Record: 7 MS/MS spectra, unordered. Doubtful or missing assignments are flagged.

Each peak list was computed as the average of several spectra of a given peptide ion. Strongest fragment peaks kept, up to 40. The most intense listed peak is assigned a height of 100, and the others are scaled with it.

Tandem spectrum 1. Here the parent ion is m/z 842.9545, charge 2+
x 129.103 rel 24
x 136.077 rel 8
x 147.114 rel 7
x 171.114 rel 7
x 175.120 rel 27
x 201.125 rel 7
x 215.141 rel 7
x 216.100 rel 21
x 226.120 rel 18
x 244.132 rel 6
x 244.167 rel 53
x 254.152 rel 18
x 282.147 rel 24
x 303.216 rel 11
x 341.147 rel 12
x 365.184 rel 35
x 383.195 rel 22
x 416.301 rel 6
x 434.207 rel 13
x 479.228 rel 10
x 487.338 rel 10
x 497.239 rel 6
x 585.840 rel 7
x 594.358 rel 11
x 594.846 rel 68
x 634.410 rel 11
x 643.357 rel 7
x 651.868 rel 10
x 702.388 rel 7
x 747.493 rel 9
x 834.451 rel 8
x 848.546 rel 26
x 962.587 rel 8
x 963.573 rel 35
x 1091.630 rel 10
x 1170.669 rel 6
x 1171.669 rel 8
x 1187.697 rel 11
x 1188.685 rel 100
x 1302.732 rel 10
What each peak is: y1 +R 175.12 | y2 +K 303.22 | y3 +I 416.30 | y4 +A 487.34 | y5 +F 634.41 | y6 +L 747.49 | y7 +T 848.55 | y8 +N(+0.98) 963.57 | y9 +Q 1091.63 | y10 +P 1188.69 | y10++ 594.85 | y11 +N 1302.73 | y11++ 651.87 | y12++ +T 702.39 | b3 +Q(-17.03)AV 282.15 | b4 +T 383.20 | b5 +N 497.24 | y10-H2O 1170.67 | y10-H2O++ 585.84 | y11-NH3++ 643.36 | b4-H2O 365.18 | b5-H2O 479.23 | a3 254.15 | parent-NH3++ 834.45 | AV internal 171.11 | VT internal 201.13 | TL internal 215.14 | TN internal 216.10 | PQ internal 226.12 | PQN(+0.98) internal 341.15 | y10-H2O isotope 1171.67
Peptide: Q(-17.03)AVTNPQN(+0.98)TLFAIKR
Est. probability: 99%
Elemental formula: C75H121N21O23; Calculated monoisotopic mass: 1683.8944 Da; Matched intensity: 80%

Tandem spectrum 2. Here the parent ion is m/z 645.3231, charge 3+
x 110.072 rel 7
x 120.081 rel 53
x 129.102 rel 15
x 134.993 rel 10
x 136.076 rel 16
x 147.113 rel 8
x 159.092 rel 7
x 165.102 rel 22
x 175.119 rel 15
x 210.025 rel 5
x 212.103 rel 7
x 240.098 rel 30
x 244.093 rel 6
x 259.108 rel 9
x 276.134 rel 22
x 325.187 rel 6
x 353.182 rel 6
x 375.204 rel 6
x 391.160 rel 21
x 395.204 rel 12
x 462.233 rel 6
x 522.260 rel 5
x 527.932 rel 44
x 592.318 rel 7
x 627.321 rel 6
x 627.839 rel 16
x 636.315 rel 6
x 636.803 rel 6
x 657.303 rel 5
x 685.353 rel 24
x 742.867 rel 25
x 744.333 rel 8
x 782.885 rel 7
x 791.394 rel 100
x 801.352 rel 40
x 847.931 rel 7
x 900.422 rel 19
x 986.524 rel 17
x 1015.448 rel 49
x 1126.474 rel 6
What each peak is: y1 +R 175.12 | y9++ 592.32 | y10++ +A 627.84 | y11++ +D 685.35 | y12++ +D 742.87 | y13++ +P 791.39 | y13+++ 527.93 | y14++ +L 847.93 | b2 +Q(-17.03)Q 240.10 | b3 +L 353.18 | y13-NH3++ 782.89 | a2 212.10 | a3 325.19 | imm H 110.07
Peptide: Q(-17.03)QLPDDATLRHQIMER
Est. probability: 90%
Elemental formula: C81H132N26O27S; Calculated monoisotopic mass: 1932.9476 Da; Matched intensity: 44%

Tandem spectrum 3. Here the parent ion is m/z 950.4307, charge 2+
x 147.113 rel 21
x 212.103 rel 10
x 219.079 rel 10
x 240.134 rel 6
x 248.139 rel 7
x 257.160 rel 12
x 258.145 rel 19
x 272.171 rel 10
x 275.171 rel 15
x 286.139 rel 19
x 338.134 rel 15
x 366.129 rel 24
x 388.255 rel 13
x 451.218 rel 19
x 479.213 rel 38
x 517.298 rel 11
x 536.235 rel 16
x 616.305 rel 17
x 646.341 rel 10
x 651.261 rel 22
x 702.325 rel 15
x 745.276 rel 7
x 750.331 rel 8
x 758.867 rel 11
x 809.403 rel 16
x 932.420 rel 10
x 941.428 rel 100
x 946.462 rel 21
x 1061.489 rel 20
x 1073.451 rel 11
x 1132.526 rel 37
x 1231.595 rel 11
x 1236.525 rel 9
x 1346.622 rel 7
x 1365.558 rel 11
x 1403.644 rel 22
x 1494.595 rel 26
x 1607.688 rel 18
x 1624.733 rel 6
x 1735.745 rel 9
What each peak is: y14 1624.73 | y14-NH3 1607.69 | a2 248.14 | parent-H2O++ 941.43
Peptide: QFPN(+0.98)IDNAYM(+15.99)ELGTNR
Est. probability: 35%
Other candidates: QFPNIDN(+0.98)AYM(+15.99)ELGTNR, 20%; QFPNIDNAYM(+15.99)ELGTN(+0.98)R, 5%
The fragments leave the site open.

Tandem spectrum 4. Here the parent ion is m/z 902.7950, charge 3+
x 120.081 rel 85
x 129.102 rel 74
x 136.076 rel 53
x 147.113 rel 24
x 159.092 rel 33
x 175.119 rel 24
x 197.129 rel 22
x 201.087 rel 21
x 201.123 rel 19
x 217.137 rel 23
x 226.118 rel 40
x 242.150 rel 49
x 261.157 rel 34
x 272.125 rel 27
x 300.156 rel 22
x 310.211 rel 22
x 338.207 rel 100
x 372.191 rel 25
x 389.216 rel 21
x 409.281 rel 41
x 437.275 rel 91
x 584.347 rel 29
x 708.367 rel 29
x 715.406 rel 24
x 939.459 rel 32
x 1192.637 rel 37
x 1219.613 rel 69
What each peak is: y1 +K 147.11 | y2 +N 261.16 | y3 +Q 389.22 | y7 715.41 | y11 1219.61 | b3 +Q(-17.03)IL 338.21 | b4 +V 437.28 | b5 +F 584.35 | y1-H2O 129.10 | y3-NH3 372.19 | y17-NH3++ 939.46 | a2 197.13 | a3 310.21 | a4 409.28 | IQ internal 242.15 | LDA internal 300.16 | imm F 120.08
Peptide: Q(-17.03)ILVFLDAMVMN(+0.98)KPEFMGGVIQNK
Est. probability: 90%
Elemental formula: C123H196N28O34S3; Calculated monoisotopic mass: 2705.3631 Da; Matched intensity: 71%

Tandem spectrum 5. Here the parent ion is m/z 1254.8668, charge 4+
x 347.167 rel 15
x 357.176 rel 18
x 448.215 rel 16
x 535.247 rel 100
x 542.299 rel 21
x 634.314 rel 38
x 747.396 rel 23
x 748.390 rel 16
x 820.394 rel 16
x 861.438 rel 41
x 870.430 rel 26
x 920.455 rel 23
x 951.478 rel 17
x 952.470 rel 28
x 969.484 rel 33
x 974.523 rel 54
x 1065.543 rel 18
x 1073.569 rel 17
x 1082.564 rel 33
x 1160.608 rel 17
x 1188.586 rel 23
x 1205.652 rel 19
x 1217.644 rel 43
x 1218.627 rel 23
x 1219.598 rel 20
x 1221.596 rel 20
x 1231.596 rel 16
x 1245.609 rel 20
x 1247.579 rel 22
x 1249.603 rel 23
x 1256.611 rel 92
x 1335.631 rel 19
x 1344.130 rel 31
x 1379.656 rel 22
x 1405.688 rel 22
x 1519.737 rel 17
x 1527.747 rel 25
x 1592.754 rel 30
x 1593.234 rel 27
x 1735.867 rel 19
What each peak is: y3 +DGR 347.17 | y4 +T 448.22 | y5 +S 535.25 | y6 +V 634.31 | y7 +L 747.40 | y8 +N 861.44 | y9 +L 974.52 | y11 +SV 1160.61 | y12 +G 1217.64 | y14 +GM 1405.69 | y30++ 1527.75 | b3 +QDL 357.18 | b9 870.43 | b10 +V 969.48 | b11 +L 1082.56 | b10-H2O 951.48 | b10-NH3 952.47 | b11-NH3 1065.54 | y7 isotope 748.39
Peptide: QDLATGGVQVLSSTFLDETPSLAPNGTM(+15.99)VIYSSSQGMGSVLNLVSTDGR
Est. probability: 80%
Other candidates: QDLATGGVQVLSSTFLDETPSLAPNGTMVIYSSSQGM(+15.99)GSVLNLVSTDGR, 10%
The fragments leave the site open.

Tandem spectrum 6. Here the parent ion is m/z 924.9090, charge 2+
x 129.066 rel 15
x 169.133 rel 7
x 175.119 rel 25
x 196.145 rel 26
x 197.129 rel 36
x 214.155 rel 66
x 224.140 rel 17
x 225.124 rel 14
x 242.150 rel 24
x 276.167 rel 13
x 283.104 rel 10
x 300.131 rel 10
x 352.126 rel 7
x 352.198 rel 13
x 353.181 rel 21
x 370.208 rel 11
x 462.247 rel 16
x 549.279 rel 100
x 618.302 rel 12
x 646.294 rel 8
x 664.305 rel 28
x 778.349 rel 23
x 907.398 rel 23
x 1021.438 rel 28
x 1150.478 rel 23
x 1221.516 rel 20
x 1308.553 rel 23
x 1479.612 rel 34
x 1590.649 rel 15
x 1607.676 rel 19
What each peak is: y1 +R 175.12 | y2 +T 276.17 | y3 +W 462.25 | y4 +S 549.28 | y5 +N(+0.98) 664.31 | y6 +N 778.35 | y7 +E 907.40 | y8 +N 1021.44 | y9 +E 1150.48 | y10 +A 1221.52 | y11 +S 1308.55 | y13 +GN 1479.61 | y14 +Q 1607.68 | b2 +QI 242.15 | b3 +Q 370.21 | y5-H2O 646.29 | y14-NH3 1590.65 | b2-H2O 224.14 | b2-NH3 225.12 | b3-H2O 352.20 | b3-NH3 353.18 | a2 214.16 | QGN internal 300.13
Peptide: QIQGNSAENENN(+0.98)SWTR
Est. probability: 90%
Other candidates: QIQGNSAENEN(+0.98)NSWTR, 5%
The fragments leave the site open.
Elemental formula: C74H113N25O31; Calculated monoisotopic mass: 1847.8034 Da; Matched intensity: 84%

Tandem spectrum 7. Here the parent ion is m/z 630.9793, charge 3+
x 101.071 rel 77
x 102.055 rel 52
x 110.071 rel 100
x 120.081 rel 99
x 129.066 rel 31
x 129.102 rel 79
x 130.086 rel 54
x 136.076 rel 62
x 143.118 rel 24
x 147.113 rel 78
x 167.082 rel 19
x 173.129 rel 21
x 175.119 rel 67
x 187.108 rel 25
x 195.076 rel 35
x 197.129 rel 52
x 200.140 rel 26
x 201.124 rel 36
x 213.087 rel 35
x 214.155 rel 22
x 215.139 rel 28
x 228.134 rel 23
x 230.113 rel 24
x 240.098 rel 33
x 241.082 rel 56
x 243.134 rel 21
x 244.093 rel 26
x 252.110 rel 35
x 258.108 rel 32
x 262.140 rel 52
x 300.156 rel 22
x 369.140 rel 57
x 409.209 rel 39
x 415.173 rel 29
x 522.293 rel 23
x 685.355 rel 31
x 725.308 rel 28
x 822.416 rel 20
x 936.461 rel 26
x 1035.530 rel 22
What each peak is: y1 +K 147.11 | y2 +D 262.14 | y3 +F 409.21 | y4 +L 522.29 | y5 +Y 685.36 | y6 +H 822.42 | y7 +N 936.46 | y8 +V 1035.53 | b2 +QE 258.11 | y1-H2O 129.10 | y1-NH3 130.09 | b2-H2O 240.10 | b2-NH3 241.08 | b3-NH3 369.14 | b6-H2O 725.31 | a1 101.07 | a2 230.11 | LE-CO internal 215.14 | LE internal 243.13 | NH internal 252.11 | NHY internal 415.17 | imm E 102.06 | imm H 110.07 | imm F 120.08 | imm Y 136.08
Peptide: QEQLEN(+0.98)LVNHYLFDK
Est. probability: 99%
Elemental formula: C85H127N21O28; Calculated monoisotopic mass: 1889.9159 Da; Matched intensity: 71%

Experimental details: The sample analysed here came from Escherichia coli. Which fragmentation method? HCD.